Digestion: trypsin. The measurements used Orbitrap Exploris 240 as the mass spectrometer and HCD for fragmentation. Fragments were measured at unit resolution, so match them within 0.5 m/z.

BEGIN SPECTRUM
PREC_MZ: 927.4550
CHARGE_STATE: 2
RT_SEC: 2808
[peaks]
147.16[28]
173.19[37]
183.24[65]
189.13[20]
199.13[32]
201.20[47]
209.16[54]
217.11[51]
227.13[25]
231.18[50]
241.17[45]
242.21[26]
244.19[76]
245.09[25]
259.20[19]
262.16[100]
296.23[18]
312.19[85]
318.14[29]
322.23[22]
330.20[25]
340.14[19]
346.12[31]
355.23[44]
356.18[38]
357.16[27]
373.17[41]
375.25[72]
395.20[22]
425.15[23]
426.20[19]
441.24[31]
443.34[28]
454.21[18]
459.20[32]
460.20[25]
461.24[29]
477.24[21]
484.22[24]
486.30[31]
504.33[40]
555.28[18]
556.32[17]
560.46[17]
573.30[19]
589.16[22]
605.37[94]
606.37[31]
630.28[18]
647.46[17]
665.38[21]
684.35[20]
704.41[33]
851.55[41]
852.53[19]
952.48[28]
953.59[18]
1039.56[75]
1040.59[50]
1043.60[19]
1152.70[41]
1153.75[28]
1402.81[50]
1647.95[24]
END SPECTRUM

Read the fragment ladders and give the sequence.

Precursor: m/z 927.4550; charge: 2+; neutral mass: 1852.895 Da.

y series, reading in from the C-terminus, initial value water plus a proton (19.018):
y1 147.16: +128.14 = K/Q
y2 262.16: +115.00 = D
y3 375.25: +113.09 = L/I
y4 504.33: +129.08 = E
y5 605.37: +101.04 = T
y6 704.41: +99.04 = V
y7 851.55: +147.14 = F
y8 952.48: +100.93 = T
y9 1039.56: +87.08 = S
y10 1152.70: +113.14 = L/I
Spacing between the final y ion and MH+: 701.20 = a gap of unknown composition

b ladder (N-terminus first), start = proton (1.007):
b2 201.20: +200.19 = a gap (could be A + E, or C + P, or L/I + S, or T + V, in either order)
b3 330.20: +129.00 = E
b4 459.20: +129.00 = E

Given the precursor mass, the b ion at 459.20 and the y ion at 1152.70 break bonds that are 243.01 apart: a gap (could be D + K/Q, or E + N, or G + W, or R + S, in either order)

That gives <200.19>EE<243.01>LSTFVTELD(K/Q); these steps do not settle the rest. Mass does not tell L from I, so L stands for either.

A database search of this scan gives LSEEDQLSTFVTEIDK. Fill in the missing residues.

200.19: LS, 200.116 by calculation
243.01: DQ, 243.086 by calculation
Its calculated mass is 1852.894 Da, and the precursor gives 1852.895.

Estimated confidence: 99%
Fragment ions:
* 147.16 = y1
* 173.19 = a2
* 183.24 = b2-H2O
* 201.20 = b2
* 244.19 = y2-H2O
* 262.16 = y2
* 312.19 = b3-H2O
* 330.20 = b3
* 375.25 = y3
* 441.24 = b4-H2O
* 459.20 = b4
* 486.30 = y4-H2O
* 504.33 = y4
* 605.37 = y5
* 606.37 = y5 isotope
* 684.35 = b6-H2O
* 704.41 = y6
* 851.55 = y7
* 852.53 = y7 isotope
* 952.48 = y8
* 953.59 = y8 isotope
* 1039.56 = y9
* 1040.59 = y9 isotope
* 1152.70 = y10
* 1153.75 = y10 isotope